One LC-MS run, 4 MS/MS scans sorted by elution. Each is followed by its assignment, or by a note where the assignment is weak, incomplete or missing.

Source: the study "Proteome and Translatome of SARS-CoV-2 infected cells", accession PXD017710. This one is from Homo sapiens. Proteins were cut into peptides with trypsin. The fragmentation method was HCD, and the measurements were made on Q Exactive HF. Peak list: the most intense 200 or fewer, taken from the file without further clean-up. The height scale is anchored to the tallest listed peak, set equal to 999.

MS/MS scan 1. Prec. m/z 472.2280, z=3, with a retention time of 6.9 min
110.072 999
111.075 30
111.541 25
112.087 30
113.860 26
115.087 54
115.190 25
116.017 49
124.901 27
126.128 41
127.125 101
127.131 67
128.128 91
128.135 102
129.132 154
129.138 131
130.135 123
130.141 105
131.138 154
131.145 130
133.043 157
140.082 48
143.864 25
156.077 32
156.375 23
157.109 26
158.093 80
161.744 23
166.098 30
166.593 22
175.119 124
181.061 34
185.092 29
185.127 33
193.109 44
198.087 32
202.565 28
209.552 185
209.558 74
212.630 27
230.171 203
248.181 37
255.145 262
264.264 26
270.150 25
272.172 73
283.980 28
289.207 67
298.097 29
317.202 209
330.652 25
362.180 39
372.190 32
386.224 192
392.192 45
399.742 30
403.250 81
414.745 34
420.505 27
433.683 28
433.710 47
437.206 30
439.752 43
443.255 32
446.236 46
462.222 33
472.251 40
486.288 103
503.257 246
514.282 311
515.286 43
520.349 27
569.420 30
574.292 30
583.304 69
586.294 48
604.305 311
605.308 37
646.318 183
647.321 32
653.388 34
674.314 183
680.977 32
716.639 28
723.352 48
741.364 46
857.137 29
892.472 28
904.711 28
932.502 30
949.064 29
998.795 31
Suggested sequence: [TMT6plex]-SS[Dehydrated]QC[Carbamidomethyl]HTGSSPR
Estimated confidence: 0.85
Alternative assignments: [TMT6plex]-S[Dehydrated]SQC[Carbamidomethyl]HTGSSPR 0.05
The doubt is over which residue is modified.
Modified residues: a TMT 6/10/11-plex tag on the N-terminus, dehydration on S2 and carbamidomethylation on C4
Molecular formula: C53[13C]4H92N19[15N]O20S
Intensity explained: 74%
Protein's organism: Homo sapiens
Stretches of unproven order: none
Peak assignments for the first candidate:
- imm H, 110.072
- b3, 514.282
- y6, 604.305
- y2-NH3, 255.145
- y5, 503.257
- b1, 317.202
- tag ion, 230.171
- b2, 386.224
- a4, 646.318
- b4, 674.314
- imm C(cam), 133.043
- tag reporter, 129.132
- tag reporter, 131.138
- tag reporter, 129.138
- tag reporter, 131.145
- y1, 175.119
- tag reporter, 130.135
- tag reporter, 130.141
- a3, 486.288
- tag reporter, 128.135
- tag reporter, 127.125
- tag reporter, 128.128
- y1-NH3, 158.093
- y2, 272.172
- tag reporter, 127.131
- a1, 289.207
- y7-H2O, 723.352
- y6-H2O, 586.294
- y7, 741.364
- y4, 446.236
- b3 isotope, 515.286
- tag reporter, 126.128
- y7-H2O++, 362.180
- y6 isotope, 605.308
- int S[Dehydrated]Q, 198.087
- a4 isotope, 647.321
- imm R-NH3, 112.087
- imm H isotope, 111.075
- int C[Carbamidomethyl]H, 298.097
- int SP, 185.092
- y1-H2O, 157.109

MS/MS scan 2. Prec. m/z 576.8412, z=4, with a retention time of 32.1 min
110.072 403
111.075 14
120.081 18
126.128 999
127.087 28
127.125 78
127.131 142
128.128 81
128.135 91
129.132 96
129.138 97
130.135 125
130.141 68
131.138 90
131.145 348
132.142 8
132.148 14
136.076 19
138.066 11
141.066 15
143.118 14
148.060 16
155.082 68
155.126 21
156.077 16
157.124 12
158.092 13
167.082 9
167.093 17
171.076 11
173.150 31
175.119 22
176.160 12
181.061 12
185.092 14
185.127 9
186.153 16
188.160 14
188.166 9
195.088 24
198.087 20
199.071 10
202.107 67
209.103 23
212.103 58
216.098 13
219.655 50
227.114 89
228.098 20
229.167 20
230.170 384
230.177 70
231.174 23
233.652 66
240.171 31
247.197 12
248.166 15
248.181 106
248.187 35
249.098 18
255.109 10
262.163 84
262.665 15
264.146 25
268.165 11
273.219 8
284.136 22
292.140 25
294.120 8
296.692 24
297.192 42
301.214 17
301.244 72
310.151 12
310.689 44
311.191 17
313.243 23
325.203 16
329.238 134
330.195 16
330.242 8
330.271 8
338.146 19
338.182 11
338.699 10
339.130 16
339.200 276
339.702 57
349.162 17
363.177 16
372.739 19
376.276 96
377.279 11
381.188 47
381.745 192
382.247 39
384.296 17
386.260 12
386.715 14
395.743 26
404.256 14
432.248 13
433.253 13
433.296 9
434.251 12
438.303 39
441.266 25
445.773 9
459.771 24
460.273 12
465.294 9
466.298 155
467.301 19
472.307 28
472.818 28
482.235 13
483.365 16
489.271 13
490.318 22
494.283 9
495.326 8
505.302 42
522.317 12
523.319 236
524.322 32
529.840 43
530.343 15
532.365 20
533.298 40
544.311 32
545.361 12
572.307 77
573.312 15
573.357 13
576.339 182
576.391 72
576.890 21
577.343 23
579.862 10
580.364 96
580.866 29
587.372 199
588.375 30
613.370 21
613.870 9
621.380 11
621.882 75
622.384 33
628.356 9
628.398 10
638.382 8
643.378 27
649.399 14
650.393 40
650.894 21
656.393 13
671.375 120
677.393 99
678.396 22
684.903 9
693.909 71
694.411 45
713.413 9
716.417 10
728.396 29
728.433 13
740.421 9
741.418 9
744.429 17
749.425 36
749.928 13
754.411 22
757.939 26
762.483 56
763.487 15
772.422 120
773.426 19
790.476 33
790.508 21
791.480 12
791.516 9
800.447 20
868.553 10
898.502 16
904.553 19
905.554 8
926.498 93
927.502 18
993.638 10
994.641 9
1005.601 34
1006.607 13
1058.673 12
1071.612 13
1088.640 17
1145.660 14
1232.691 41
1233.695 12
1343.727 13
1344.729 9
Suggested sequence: [TMT6plex]-VHGPGIQSGT[Dehydrated]TNK[TMT6plex]PNK[TMT6plex]
Estimated confidence: 0.80
Alternative assignments: [TMT6plex]-VHGPGIQSGTT[Dehydrated]NK[TMT6plex]PNK[TMT6plex] 0.05
The doubt is over which residue is modified.
Protein's organism: Homo sapiens
Peak assignments for the first candidate:
- tag reporter, 126.128
- imm H, 110.072
- tag ion, 230.170
- tag reporter, 131.145
- b5++, 339.200
- b3, 523.319
- y3, 587.372
- b2, 466.298
- tag reporter, 127.131
- b1, 329.238
- tag reporter, 130.135
- b5, 677.393
- tag reporter, 129.138
- tag reporter, 129.132
- y1, 376.276
- y6++, 580.364
- tag reporter, 128.135
- tag reporter, 131.138
- b3++, 262.163
- tag reporter, 128.128
- tag reporter, 127.125
- y7++, 621.882
- a1, 301.244
- y9++, 693.909
- tag reporter, 130.141
- int GP, 155.082
- b2++, 233.652
- int PN, 212.103
- b5++ isotope, 339.702
- a6, 762.483
- y9++ isotope, 694.411
- b4++, 310.689
- y5++, 529.840
- y8++, 650.393
- a2, 438.303
- y10-NH3++, 749.425
- y7++ isotope, 622.384
- b6, 790.476
- b3 isotope, 524.322
- y3 isotope, 588.375
- y6++ isotope, 580.866
- y2-H2O, 472.307
- y4++, 472.818
- int GP-CO, 127.087
- b6++, 395.743
- y10++, 757.939
- int HGP, 292.140
- b7++, 459.771
- int HG, 195.088
- tag ion isotope, 231.174
- y2, 490.318
- b5 isotope, 678.396
- y7-NH3++, 613.370
- y8++ isotope, 650.894
- int SGT[Dehydrated], 228.098
- int QS-H2O, 198.087
- b2 isotope, 467.301
- int HG-CO, 167.093
- b4++ isotope, 311.191
- int HGPG, 349.162
- b5-H2O++, 330.195
- a6 isotope, 763.487
- y5++ isotope, 530.343
- b3++ isotope, 262.665
- int GT[Dehydrated], 141.066
- a5, 649.399
- int T[Dehydrated]T, 185.092
- tag reporter isotope, 132.148
- imm H isotope, 111.075
- int T[Dehydrated]TNK[TMT6plex], 656.393
- int TNK[TMT6plex], 573.357
- y10-NH3++ isotope, 749.928
- int QS, 216.098
- b7++ isotope, 460.273
- b6 isotope, 791.480
- y5, 1058.673
- int PGI, 268.165
- y1 isotope, 377.279
- b8-H2O++, 494.283
- y9-H2O++, 684.903
- int T[Dehydrated]T-H2O, 167.082
- y7-NH3++ isotope, 613.870
- b1 isotope, 330.242
- a3, 495.326
- tag reporter isotope, 132.142

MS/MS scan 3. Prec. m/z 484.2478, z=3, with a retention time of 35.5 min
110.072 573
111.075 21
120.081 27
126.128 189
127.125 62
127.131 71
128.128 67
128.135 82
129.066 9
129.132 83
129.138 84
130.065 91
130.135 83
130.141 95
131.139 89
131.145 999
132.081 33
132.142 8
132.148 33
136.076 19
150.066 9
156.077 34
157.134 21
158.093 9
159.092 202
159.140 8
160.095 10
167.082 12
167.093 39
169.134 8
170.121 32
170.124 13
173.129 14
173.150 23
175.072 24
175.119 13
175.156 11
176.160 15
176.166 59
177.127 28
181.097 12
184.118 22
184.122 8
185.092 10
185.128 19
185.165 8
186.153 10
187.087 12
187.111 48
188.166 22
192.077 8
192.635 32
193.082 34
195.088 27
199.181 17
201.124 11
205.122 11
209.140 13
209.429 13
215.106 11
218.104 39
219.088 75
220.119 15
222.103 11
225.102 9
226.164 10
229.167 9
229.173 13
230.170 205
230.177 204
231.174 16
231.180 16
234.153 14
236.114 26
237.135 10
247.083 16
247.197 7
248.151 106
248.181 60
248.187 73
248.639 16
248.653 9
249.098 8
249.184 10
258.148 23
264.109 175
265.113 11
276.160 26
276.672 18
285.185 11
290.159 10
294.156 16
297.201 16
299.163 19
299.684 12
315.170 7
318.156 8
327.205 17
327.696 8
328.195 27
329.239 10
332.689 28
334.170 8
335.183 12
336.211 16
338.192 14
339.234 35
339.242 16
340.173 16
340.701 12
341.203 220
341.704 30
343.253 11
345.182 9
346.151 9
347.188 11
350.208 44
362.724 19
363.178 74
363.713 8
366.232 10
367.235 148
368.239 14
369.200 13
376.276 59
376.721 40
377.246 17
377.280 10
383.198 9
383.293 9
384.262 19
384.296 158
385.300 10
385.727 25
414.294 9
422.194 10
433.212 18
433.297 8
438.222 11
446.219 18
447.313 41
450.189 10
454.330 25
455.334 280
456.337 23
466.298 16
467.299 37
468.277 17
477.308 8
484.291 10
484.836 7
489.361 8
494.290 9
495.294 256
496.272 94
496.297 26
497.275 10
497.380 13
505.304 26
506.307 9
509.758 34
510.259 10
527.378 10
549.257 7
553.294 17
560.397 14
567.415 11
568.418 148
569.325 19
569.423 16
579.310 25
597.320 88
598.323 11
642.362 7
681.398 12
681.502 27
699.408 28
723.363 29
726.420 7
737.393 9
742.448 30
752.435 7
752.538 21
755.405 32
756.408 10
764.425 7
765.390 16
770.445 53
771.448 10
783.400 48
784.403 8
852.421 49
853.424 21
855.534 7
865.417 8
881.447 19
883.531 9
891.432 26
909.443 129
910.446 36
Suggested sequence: unknown

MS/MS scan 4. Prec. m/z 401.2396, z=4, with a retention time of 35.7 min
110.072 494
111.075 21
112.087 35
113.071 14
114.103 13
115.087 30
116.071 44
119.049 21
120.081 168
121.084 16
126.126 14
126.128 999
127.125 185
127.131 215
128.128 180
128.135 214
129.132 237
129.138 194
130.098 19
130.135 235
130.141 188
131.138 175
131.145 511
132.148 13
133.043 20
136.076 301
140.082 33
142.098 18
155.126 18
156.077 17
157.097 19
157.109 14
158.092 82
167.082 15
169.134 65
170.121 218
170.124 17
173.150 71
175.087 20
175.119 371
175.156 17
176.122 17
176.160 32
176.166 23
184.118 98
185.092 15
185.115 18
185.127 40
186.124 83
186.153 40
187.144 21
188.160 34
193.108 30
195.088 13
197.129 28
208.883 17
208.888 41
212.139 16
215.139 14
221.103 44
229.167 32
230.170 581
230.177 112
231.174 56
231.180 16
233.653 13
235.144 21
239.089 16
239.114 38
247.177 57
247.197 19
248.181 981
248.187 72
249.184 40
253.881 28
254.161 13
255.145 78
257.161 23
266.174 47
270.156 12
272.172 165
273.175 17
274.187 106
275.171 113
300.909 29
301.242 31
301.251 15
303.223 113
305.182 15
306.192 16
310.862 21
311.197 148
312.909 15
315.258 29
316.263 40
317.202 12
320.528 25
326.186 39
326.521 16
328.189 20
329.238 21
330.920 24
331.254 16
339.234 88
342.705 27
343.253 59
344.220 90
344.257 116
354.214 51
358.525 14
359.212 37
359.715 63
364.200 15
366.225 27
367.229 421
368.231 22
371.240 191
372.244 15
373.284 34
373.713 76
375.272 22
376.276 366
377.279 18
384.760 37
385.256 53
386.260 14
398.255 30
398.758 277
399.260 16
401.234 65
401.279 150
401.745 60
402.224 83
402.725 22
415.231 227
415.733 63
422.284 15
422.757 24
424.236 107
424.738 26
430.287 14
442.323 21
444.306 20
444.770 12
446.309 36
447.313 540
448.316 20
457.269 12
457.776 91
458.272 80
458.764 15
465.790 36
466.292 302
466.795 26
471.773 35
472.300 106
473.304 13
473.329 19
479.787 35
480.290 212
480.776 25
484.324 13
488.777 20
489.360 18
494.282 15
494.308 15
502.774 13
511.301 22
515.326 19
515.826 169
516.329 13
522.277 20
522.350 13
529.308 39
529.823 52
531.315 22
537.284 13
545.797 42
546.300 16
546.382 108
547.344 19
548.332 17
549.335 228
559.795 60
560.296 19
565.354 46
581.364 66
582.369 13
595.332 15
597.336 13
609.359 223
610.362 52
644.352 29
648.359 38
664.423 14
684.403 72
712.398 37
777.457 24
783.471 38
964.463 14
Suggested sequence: [TMT6plex]-IQ[Deamidated]HHTLLASPVR
Estimated confidence: 0.99
Modified residues: a TMT 6/10/11-plex tag on the N-terminus and deamidation on Q2
Molecular formula: C69[13C]4H121N20[15N]O19
Intensity explained: 43%
Protein's organism: Bos taurus
Stretches of unproven order: A8-S9
Peak assignments:
- tag reporter, 126.128
- tag ion, 230.170
- tag reporter, 131.145
- imm H, 110.072
- y1, 175.119
- tag reporter, 129.132
- tag reporter, 130.135
- b5-H2O++, 415.231
- b3, 609.359
- tag reporter, 127.131
- tag reporter, 128.135
- tag reporter, 129.138
- y3, 371.240
- tag reporter, 130.141
- tag reporter, 127.125
- tag reporter, 128.128
- tag reporter, 131.138
- b5++, 424.236
- b2, 472.300
- y2, 274.187
- y3++, 186.124
- y1-NH3, 158.092
- b4++, 373.713
- a3, 581.364
- b5-H2O++ isotope, 415.733
- b1, 343.253
- tag ion isotope, 231.174
- b3 isotope, 610.362
- y3-NH3, 354.214
- y5, 529.308
- imm R-NH3, 112.087
- b6-H2O++, 471.773
- a1, 315.258
- b5++ isotope, 424.738
- b6++, 480.776
- y2-NH3, 257.161
- y5-H2O, 511.301
- imm H isotope, 111.075
- y9-NH3++, 488.777
- a2, 444.306
- y1 isotope, 176.122
- int TLLA, 399.260
- b3++, 305.182
- y3 isotope, 372.244
- y1-H2O, 157.109
- tag reporter, 126.126
- a3 isotope, 582.369
- b2 isotope, 473.304
- tag reporter isotope, 132.148